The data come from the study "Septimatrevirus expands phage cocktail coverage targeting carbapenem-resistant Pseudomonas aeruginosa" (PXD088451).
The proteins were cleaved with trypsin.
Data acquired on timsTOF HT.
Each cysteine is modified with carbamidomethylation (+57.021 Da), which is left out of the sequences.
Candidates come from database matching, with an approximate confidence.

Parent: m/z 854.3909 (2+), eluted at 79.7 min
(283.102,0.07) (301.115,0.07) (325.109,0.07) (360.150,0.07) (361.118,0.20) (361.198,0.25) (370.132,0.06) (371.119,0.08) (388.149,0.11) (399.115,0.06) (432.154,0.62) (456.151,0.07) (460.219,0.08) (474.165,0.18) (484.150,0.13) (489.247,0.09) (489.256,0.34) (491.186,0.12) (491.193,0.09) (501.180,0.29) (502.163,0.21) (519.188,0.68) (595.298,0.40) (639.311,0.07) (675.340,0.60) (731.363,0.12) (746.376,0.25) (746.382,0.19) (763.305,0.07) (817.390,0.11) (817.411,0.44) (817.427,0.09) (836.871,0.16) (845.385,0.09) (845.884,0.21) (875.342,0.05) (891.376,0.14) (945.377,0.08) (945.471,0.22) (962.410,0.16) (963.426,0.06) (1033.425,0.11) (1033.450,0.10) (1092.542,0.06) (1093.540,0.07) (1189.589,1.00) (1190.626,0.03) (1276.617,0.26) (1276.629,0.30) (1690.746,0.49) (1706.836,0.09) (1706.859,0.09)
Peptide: MDNASPFQAAWQWR
P(correct): 99%
Mods: none | Elemental formula: C77H106N22O21S | Theoretical neutral mass: 1706.7624 Da | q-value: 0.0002
Marked peaks:
* 361.198 = y2
* 489.256 = y3
* 675.340 = y4
* 746.376 = y5
* 817.411 = y6
* 945.471 = y7
* 1092.542 = y8
* 1189.589 = y9
* 595.298 = y9^2
* 1276.617 = y10
* 731.363 = y12^2
* 361.118 = b3
* 432.154 = b4
* 519.188 = b5
* 763.305 = b7
* 891.376 = b8
* 962.410 = b9
* 1033.450 = b10
* 501.180 = b5-18
* 502.163 = b5-17
* 945.377 = b9-17
* 491.193 = a5
* 845.385 = precursor-18^2
* 845.884 = precursor-17^2
* 301.115 = DNA internal
* 388.149 = DNAS internal
* 460.219 = SPFQ internal
* 1093.540 = y8+i